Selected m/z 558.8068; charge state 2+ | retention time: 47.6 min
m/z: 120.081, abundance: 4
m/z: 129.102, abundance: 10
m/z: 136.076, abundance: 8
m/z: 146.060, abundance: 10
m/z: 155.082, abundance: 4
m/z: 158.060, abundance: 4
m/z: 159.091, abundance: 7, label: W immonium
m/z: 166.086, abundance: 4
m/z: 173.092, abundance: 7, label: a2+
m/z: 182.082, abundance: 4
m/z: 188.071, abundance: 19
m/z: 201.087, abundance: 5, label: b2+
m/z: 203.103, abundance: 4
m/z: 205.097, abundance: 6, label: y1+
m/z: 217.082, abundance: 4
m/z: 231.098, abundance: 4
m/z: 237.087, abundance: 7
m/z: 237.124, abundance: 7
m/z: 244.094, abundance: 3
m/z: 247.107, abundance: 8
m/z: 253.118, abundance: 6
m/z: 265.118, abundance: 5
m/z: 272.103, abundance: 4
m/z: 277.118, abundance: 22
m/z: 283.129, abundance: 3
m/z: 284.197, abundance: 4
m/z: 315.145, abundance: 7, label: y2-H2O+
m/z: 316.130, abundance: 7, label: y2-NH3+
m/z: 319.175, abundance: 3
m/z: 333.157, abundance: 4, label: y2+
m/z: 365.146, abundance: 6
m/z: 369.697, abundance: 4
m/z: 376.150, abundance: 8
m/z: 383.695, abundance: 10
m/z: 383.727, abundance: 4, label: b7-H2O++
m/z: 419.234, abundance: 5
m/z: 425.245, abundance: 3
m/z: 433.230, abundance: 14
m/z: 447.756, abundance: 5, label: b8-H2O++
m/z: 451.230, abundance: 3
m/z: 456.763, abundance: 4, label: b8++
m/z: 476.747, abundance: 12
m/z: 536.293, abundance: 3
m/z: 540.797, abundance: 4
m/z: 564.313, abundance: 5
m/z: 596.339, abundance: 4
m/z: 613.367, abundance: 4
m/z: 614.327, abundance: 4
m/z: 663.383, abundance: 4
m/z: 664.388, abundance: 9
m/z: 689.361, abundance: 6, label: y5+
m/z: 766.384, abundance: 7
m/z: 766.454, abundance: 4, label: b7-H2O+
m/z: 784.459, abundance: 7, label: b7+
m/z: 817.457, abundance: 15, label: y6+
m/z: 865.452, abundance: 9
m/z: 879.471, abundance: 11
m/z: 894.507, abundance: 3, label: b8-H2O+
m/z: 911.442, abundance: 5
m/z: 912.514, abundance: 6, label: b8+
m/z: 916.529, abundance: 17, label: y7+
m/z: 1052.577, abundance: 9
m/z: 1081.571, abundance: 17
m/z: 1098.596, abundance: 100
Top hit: EAVKKIDQW
Reliability: 0.99
Precursor mass error: +1.4 ppm; Precursor neutral mass: 1115.599 Da

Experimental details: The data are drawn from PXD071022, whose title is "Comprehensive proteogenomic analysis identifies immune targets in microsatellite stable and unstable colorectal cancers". In terms of species, the sample is from Homo sapiens. Sample conditions: material: primary tumor tissue (large intestine); clinical group: colorectal adenocarcinoma; extract: HLA class I peptides (W6/32 immunoprecipitation). Was there a digestion step? No, the peptides were measured without protease treatment. The measurements were made on Orbitrap Ascend.